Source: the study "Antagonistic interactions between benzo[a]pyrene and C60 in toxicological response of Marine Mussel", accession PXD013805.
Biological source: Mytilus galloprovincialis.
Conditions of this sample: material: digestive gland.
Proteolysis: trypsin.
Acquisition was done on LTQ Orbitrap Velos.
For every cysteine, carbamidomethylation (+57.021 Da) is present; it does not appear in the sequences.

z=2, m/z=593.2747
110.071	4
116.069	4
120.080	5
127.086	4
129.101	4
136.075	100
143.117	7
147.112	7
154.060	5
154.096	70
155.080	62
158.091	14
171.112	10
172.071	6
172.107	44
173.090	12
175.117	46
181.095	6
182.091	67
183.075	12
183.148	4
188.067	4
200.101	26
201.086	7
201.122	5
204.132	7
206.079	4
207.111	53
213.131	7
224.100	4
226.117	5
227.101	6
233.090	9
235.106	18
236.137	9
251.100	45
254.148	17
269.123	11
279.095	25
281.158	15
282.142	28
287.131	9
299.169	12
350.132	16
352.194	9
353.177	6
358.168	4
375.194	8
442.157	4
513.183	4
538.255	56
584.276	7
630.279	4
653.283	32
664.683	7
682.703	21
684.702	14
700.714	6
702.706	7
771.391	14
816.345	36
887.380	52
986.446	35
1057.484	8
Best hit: QAVAYDYAER
Confidence in the match: high, 99%
Close rivals: none close
Modifications: none | Chemical formula: C52H76N14O18 | Calculated monoisotopic mass: 1184.5462 Da | Intensity explained: 70% | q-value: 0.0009 | Precursor neutral mass: 1184.535 Da
Identified fragments: 136.075: Y immonium, 143.117: int(AV-CO), 158.091: y1-NH3, 171.112: int(AV), 172.107: a2, 173.090: int(AE-CO), 175.117: y1, 182.091: b2-H2O, 183.075: b2-NH3, 200.101: b2, 201.086: int(AE), 207.111: int(AY-CO), 235.106: int(AY), 251.100: int(YD-CO), 279.095: int(YD), 281.158: b3-H2O, 282.142: b3-NH3, 287.131: y2-NH3, 299.169: b3, 350.132: int(AYD), 352.194: b4-H2O, 353.177: b4-NH3, 358.168: y3-NH3, 375.194: y3, 442.157: int(YDY), 538.255: y4, 630.279: b6-H2O, 653.283: y5, 816.345: y6, 887.380: y7, 986.446: y8, 1057.484: y9